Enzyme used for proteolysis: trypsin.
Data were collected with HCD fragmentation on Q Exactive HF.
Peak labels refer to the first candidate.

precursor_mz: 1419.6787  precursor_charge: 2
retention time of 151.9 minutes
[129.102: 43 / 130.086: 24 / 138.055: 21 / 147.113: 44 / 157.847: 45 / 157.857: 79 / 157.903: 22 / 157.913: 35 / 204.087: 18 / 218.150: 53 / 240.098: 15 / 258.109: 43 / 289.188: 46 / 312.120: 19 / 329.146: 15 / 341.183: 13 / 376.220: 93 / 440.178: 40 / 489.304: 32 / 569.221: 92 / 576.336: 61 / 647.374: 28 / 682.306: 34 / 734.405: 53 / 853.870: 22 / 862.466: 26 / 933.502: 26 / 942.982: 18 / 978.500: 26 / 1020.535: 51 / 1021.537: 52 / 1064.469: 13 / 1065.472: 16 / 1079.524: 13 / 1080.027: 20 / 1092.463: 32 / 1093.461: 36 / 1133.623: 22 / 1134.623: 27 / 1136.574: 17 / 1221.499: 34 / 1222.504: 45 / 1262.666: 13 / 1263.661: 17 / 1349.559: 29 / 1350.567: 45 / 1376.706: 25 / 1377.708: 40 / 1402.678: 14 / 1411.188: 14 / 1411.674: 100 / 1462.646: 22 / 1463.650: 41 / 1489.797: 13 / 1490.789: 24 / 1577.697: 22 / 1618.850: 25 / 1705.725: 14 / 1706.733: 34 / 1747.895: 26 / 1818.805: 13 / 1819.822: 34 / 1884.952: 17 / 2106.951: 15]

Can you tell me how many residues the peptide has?
27 amino acid residues.

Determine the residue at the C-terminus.
Lysine, written K.

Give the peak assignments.
y1+ (147.113), y2+ (218.150), y3+ (289.188), y4+ (376.220), y5+ (489.304), y6+ (576.336), y7+ (647.374), y8+ (734.405), y9+ (862.466), y10+ (933.502), y11+ (1020.535), y12+ (1133.623), y13+ (1262.666), y14+ (1376.706), y15+ (1489.797), b3+ (312.120), b4+ (440.178), b5+ (569.221), b6+ (682.306), b10+ (1092.463), b11+ (1221.499), b12+ (1349.559), b13+ (1462.646), b15+ (1705.725), b16+ (1818.805), y1-H2O+ (129.102), y1-NH3+ (130.086), a10+ (1064.469), int. EQ-H2O (240.098), int. EQ (258.109), int. AEQ (329.146), y11+ iso1 (1021.537), a10+ iso1 (1065.472), b10+ iso1 (1093.461), y12+ iso1 (1134.623), b11+ iso1 (1222.504), y13+ iso1 (1263.661), b12+ iso1 (1350.567), y14+ iso1 (1377.708)

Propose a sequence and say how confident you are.
[Gln->pyro-Glu]-QAEQELSDAHEQLNELSAQSASLSAAK [very high]

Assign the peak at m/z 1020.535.
The ion y11+ accounts for m/z 1020.535: the last 11 residues (SAQSASLSAAK), charge 1+.

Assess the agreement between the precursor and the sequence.
The computed m/z is 1419.6730; the error is therefore +4.0 ppm.